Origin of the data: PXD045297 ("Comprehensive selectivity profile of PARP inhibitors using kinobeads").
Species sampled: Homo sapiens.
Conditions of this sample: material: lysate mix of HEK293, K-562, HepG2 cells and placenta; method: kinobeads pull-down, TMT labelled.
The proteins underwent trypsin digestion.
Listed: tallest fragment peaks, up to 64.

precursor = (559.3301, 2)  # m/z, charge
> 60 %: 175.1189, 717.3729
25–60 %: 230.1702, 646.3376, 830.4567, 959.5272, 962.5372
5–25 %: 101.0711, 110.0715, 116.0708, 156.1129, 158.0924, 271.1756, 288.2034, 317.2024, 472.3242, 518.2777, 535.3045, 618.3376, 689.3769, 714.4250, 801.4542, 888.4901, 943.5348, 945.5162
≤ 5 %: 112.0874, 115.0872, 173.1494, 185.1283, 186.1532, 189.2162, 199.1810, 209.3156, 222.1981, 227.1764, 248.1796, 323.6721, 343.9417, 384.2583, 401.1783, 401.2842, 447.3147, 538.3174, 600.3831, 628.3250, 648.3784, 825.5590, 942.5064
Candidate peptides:
- (+229.16)-SSNQALLR	99%
Modifications: a TMT 6/10/11-plex tag on the N-terminus; Elemental formula: C44[13C]4H85N14[15N]O15; Monoisotopic mass: 1116.6454 Da; Matched intensity: 73%; Bond coverage: 7 of 7; Measured neutral mass: 1116.646 Da; Residues whose order the peaks leave open: none
Fragment assignments:
175.1189 → y1
288.2034 → y2
401.2842 → y3
472.3242 → y4
600.3831 → y5
714.4250 → y6
801.4542 → y7
317.2024 → b1
518.2777 → b3
646.3376 → b4
717.3729 → b5
830.4567 → b6
943.5348 → b7
158.0924 → y1-NH3
271.1756 → y2-NH3
384.2583 → y3-NH3
628.3250 → b4-H2O
618.3376 → a4
689.3769 → a5
185.1283 → internal AL
199.1810 → internal LL-CO
227.1764 → internal LL
401.1783 → internal SNQA
101.0711 → Q immonium
112.0874 → R-NH3 immonium
230.1702 → intact tag